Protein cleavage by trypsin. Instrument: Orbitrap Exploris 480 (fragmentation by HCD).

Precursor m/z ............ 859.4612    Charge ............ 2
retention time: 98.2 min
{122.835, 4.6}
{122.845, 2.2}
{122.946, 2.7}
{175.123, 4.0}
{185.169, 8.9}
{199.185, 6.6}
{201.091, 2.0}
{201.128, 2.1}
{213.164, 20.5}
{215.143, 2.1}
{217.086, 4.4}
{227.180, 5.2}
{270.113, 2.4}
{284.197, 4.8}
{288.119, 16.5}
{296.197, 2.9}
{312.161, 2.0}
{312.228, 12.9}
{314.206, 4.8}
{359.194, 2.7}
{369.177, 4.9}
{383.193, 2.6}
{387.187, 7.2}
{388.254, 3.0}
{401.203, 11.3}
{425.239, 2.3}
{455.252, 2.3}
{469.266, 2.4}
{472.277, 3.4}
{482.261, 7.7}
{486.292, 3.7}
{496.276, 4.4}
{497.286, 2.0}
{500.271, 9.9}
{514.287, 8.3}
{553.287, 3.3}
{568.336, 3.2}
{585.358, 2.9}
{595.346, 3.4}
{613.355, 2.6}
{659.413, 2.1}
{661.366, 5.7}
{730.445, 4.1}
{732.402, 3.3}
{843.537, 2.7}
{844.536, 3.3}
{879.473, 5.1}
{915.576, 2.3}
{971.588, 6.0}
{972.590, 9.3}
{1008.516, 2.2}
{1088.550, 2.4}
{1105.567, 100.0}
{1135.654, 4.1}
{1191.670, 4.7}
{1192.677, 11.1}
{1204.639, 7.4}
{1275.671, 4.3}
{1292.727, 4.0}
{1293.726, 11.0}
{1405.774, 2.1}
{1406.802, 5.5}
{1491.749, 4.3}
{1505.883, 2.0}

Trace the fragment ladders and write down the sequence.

The precursor sits at m/z 859.4612 with charge 2+, so the neutral mass is 1716.908 Da.

y series, C-terminal residue first, counted from water plus a proton (19.018):
y? 661.366: +642.348 = unidentified residues
y? 732.402: +71.036 = A
y? 879.473: +147.071 = F
y? 1008.516: +129.043 = E
y? 1105.567: +97.051 = P
y? 1204.639: +99.072 = V
y? 1275.671: +71.032 = A
y? 1491.749: +216.078 = tentatively C + L/I, or D + T, or E + S, order unknown
From the end of the y ladder to the whole peptide (MH+): 226.17 = tentatively L/I + L/I

b series from the N-terminal end, starting value H+ (1.007):
b? 314.206: +313.199 = unidentified residues
b? 514.287: +200.081 = tentatively A + E, or C + P, order unknown
b? 613.355: +99.068 = V

From b 314.206, y 1491.749 and the neutral mass: 87.03 = S
From b 314.206, y 1275.671 and the neutral mass: 129.05 = E

Reading, N- to C-terminus: (226.17 Da)SEAVPEFA(642.348 Da) (unresolved stretches are given as masses).

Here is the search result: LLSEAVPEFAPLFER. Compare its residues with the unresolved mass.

- LL: calculated 226.168, observed 226.17
- PLFER: calculated 642.349, observed 642.348
The whole peptide comes to 1716.909 Da, against 1716.908 measured.

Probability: 99%
Peak identities: internal SEA 288.119, b3-18 296.197, b3 314.206, internal SEAV 387.187, internal LSEA 401.203, b4-18 425.239, a5 486.292, b5-18 496.276, b5 514.287, y9^2 553.287, a6 585.358, b6-18 595.346, b6 613.355, y5 661.366, y6 732.402, y7 879.473, y8 1008.516, y9-17 1088.550, y9 1105.567, y10 1204.639, y11 1275.671, y13 1491.749
Likely also present: IVVLTGYGAIATAVAAVK/2 at m/z 859.02, with b3 312.228, y4 388.254, y7 659.413, y8 730.445, y11 971.588, y13 1191.670, y14 1292.727